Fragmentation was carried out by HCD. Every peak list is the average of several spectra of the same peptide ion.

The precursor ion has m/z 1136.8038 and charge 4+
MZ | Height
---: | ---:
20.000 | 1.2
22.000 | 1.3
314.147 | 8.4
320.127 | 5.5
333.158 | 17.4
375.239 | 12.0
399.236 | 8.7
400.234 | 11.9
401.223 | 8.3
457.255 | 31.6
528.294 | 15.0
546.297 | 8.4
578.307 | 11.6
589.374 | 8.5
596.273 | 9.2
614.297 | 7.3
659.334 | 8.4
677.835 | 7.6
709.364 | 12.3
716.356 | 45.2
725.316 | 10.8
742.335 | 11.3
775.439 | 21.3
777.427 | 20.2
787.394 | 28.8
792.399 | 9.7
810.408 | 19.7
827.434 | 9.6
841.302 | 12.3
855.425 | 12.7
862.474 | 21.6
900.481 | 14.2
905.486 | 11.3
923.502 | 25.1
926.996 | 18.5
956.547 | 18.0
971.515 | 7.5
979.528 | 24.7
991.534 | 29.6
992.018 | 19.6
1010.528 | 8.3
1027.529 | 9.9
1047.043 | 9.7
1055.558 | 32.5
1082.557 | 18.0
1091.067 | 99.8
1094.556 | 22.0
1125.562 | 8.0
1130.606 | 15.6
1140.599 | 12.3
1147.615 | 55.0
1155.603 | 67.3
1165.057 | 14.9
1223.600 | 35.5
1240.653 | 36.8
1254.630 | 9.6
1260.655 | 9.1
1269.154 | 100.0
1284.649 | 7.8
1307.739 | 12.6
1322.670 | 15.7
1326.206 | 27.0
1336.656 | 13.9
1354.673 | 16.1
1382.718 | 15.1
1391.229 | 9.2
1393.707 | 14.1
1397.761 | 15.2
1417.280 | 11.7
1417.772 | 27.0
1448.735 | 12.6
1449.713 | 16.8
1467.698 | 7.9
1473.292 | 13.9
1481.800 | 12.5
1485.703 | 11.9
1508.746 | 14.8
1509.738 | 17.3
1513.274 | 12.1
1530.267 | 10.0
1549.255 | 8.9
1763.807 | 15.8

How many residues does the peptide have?
The peptide has 41 residues.

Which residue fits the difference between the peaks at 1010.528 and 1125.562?
The residue mass of aspartate (D) is 115.027, which matches the gap of 115.034.

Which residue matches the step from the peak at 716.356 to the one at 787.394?
The match is alanine (A): gap 71.038, residue mass 71.037.

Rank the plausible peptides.
LLDGFYTLSDQTMYDMLGWLAQEEGIRLEPSALAGMAGPQR (prob. 99%)

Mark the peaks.
1269.154  y24++
1091.067  y21++
1155.603  y12+
1147.615  y22++
716.356  y7+
1240.653  y23++
1055.558  y20++
457.255  y4+
991.534  y19++
787.394  y8+
923.502  b8+
862.474  y17++
777.427  y15++
810.408  b7+
926.996  y18++
1082.557  y21-NH3++
1354.673  b12+
1763.807  b15+
528.294  y5+
900.481  y9+
1336.656  b12-H2O+
1448.735  y27++
709.364  b6+
400.234  y3+
1485.703  b13+
578.307  y12++
905.486  b8-H2O+
1530.267  y28++
1047.043  y20-NH3++
792.399  b7-H2O+
827.434  y23+++
1391.229  y26++
1260.655  y24-NH3++
399.236  internal-RLE
659.334  y6+
546.297  b5+
1010.528  b9+
1125.562  b10+
1467.698  b13-H2O+
1284.649  y13+
971.515  y10+
320.127  internal-DGF

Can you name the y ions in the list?
y3, y4, y5, y6, y7, y8, y9, y10, y12, y13, y15, y17, y18, y19, y20, y21, y22, y23, y24, y26, y27 and y28.

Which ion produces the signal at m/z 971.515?
The peak at m/z 971.515 comes from y10+, that is, the last 10 residues (ALAGMAGPQR), charge 1+.

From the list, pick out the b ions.
b5, b6, b7, b8, b9, b10, b12, b13 and b15.

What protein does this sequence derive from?
D-serine dehydratase (dsdA, P00926), residues 356 to 396.